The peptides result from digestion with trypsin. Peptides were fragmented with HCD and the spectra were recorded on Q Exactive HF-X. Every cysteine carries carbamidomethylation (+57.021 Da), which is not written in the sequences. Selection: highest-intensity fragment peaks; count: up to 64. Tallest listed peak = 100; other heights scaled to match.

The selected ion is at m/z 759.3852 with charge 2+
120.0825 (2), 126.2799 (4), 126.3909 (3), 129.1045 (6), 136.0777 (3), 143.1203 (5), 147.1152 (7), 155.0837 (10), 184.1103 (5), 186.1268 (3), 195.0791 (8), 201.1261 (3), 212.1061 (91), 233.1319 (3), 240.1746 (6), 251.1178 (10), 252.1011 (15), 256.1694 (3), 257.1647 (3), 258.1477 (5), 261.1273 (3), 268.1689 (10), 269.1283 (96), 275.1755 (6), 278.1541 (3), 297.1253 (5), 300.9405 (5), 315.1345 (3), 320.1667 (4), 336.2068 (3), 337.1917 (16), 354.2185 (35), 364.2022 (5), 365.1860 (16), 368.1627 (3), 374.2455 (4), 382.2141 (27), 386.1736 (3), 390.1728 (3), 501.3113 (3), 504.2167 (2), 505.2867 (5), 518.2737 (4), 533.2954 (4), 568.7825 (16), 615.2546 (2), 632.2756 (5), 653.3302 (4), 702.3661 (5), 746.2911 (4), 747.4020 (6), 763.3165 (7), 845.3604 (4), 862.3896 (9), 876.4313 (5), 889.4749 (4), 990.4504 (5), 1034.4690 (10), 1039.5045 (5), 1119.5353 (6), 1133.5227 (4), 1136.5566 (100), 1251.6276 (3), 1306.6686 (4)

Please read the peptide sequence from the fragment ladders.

Neutral mass 1516.756 Da (precursor m/z 759.3852, 2+).

y series (read from the C-terminus; start 19.018, water plus a proton):
y1 147.1152: +128.0974 = K
y2 275.1755: +128.0603 = Q
y3 374.2455: +99.0700 = V
y4 505.2867: +131.0412 = M
y 876.4313: +371.1446 = residues left unassigned
y 1039.5045: +163.0732 = Y
y 1136.5566: +97.0521 = P
y 1306.6686: +170.1120 = a gap that fits A + V, or G + L/I (order open)
From the last y ion to the whole peptide (MH+): 211.09 = a gap that fits N + P (order open)

b ladder as read from the N-terminus, with a proton (1.007) as the base:
b2 212.1061: +211.0988 = a gap that fits N + P (order open)
b3 269.1283: +57.0222 = G
b4 382.2141: +113.0858 = L/I

The steps fix <211.0988>GLPY<371.1446>MVQK, where a mass stands for residues that they leave open. Any L could be I.

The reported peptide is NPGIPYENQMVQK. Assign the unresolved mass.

NP accounts for the 211.0988 gap (calc. 211.096).
ENQ accounts for the 371.1446 gap (calc. 371.144).
Whole peptide: calculated 1516.734 Da, measured 1516.756.

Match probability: 99%
Peak labels: 129.1045 is y1-H2O, 136.0777 is immonium Y, 147.1152 is y1, 155.0837 is internal PG, 184.1103 is a2, 195.0791 is b2-NH3, 212.1061 is b2, 233.1319 is internal PY-CO, 251.1178 is b3-H2O, 252.1011 is b3-NH3, 257.1647 is y2-H2O, 258.1477 is y2-NH3, 261.1273 is internal PY, 268.1689 is internal PGI, 269.1283 is b3, 275.1755 is y2, 354.2185 is a4, 364.2022 is b4-H2O, 365.1860 is b4-NH3, 374.2455 is y3, 382.2141 is b4, 390.1728 is internal PYE, 504.2167 is internal PYEN, 505.2867 is y4, 568.7825 is y9^2+, 632.2756 is internal PYENQ, 702.3661 is y12^2+, 763.3165 is internal PYENQM, 876.4313 is y7, 1039.5045 is y8, 1119.5353 is y9-NH3, 1136.5566 is y9, 1306.6686 is y11